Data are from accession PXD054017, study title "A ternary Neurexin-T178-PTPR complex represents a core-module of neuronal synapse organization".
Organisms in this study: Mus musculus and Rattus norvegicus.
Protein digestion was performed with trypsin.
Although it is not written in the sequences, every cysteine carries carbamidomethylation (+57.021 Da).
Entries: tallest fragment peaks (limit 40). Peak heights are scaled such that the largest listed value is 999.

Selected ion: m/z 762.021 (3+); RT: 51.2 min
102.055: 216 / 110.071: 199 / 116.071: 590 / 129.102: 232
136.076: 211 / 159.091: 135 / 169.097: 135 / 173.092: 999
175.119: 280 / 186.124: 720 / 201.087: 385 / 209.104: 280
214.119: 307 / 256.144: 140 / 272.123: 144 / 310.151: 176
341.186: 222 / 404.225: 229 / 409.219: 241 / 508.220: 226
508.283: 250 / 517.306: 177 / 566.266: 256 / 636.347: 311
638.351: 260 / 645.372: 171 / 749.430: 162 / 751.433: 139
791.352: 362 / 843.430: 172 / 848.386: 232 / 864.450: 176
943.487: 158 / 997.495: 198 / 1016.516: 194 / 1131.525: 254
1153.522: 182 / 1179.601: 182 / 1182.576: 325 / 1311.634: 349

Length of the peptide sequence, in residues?
The peptide has 21 residues.

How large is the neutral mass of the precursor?
It comes to 2283.041 Da, via (m/z − 1.00728) × 3.

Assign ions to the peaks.
116.071 y_1 +P
173.092 y_2 +G
341.186 y_4 +PA
848.386 y_9
1131.525 y_11 +PW
566.266 y_11++
209.104 b_2 +AH
310.151 b_3 +T
409.219 b_4 +V
508.283 b_5 +V
636.347 b_6 +Q
749.430 b_7 +L
864.450 b_8 +D
1153.522 b_10 +CE
169.097 int(PA)
102.055 imm. E
110.071 imm. H
159.091 imm. W

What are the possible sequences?
AHTVVQLDCEPWGPSHEPAGP
Posterior probability: 99%
Competing matches: n/a